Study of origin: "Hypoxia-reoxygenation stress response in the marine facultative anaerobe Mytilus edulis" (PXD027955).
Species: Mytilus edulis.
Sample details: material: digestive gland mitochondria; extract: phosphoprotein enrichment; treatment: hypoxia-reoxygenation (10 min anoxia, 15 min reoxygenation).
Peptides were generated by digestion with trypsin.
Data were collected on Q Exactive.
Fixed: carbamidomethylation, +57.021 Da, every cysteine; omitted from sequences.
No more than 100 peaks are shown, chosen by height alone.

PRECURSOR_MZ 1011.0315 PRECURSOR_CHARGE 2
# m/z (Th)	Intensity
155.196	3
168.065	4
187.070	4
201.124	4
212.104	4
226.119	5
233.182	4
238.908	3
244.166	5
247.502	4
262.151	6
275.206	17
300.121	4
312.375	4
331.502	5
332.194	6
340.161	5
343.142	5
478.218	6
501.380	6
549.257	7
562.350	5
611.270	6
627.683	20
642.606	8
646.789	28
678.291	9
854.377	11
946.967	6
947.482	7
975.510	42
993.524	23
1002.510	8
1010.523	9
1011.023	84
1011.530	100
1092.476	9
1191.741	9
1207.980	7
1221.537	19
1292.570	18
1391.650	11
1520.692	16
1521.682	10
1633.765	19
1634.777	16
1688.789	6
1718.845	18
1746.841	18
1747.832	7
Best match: NYREDITEAEAVELLKK [0.99]
Modified residues: none
Molecular formula: C88H145N23O31
Calculated monoisotopic mass: 2020.0477 Da
Precursor error: +0.4 ppm
Bond coverage: 8 of 16
Precursor neutral mass: 2020.048 Da
Order taken from the database: N1-D5, I6-A9
Peak labels: 275.206 -> y2, 501.380 -> y4, 611.270 -> b10++, 646.789 -> b11++, 678.291 -> b5, 1002.510 -> precursor-NH3++, 1011.023 -> precursor++, 1011.530 -> precursor++ 13C, 1092.476 -> b9, 1221.537 -> b10, 1292.570 -> b11, 1391.650 -> b12, 1520.692 -> b13, 1633.765 -> b14, 1634.777 -> b14 13C, 1718.845 -> a15, 1746.841 -> b15, 1747.832 -> b15 13C